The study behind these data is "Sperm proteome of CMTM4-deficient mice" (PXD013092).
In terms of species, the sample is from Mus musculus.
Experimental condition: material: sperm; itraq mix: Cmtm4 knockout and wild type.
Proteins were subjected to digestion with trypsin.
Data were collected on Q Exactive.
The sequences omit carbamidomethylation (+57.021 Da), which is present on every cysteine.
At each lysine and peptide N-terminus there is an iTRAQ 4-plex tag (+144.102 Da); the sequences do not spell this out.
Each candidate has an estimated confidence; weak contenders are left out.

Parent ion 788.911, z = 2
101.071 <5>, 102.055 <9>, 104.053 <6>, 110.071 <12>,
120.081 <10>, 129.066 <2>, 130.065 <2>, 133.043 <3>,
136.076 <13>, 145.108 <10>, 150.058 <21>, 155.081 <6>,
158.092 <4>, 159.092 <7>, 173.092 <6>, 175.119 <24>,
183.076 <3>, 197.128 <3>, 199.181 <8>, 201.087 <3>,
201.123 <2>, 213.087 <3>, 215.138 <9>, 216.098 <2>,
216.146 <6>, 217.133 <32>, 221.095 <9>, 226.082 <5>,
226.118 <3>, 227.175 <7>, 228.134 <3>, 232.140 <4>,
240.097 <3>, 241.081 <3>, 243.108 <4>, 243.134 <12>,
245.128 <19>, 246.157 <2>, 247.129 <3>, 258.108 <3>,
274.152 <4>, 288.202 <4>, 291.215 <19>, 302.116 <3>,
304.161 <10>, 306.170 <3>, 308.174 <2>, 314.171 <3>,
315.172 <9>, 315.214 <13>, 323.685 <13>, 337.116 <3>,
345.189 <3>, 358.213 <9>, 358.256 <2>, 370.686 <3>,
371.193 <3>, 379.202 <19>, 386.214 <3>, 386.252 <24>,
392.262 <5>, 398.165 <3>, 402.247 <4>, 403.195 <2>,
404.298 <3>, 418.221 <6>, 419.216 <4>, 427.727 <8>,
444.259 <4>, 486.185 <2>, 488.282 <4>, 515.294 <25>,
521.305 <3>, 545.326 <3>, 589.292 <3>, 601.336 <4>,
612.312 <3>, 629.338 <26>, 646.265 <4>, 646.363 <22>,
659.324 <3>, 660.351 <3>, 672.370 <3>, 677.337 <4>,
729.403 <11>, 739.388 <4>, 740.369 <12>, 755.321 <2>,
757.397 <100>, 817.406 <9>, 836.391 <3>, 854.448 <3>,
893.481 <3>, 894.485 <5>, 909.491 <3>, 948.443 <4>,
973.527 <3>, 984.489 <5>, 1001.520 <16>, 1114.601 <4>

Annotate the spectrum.
mz,ion
150.058,y1+ +M
221.095,y2+ +A
216.146,b1+ +A
315.214,b2+ +V
386.252,b3+ +A
515.294,b4+ +E
629.338,b5+ +N
757.397,b6+ +Q
854.448,b7+ +P
1001.520,b8+ +F
1114.601,b9+ +L
612.312,b5-NH3+
739.388,b6-H2O+
740.369,b6-NH3+
984.489,b8-NH3+
358.256,a3+
729.403,a6+
973.527,a8+
314.171,internal IEA
358.213,internal PFL
101.071,immonium Q
102.055,immonium E
104.053,immonium M
120.081,immonium F
145.108,cleaved tag

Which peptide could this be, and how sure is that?
AVAENQPFLIEAM (prob. 99%)

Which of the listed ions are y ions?
y1 and y2.

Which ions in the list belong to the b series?
b1, b2, b3, b4, b5, b6, b7, b8 and b9.

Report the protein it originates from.
2-oxoisovalerate dehydrogenase subunit alpha, mitochondrial (Bckdha, P50136), residues 314 to 326.

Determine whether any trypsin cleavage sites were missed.
Zero missed sites.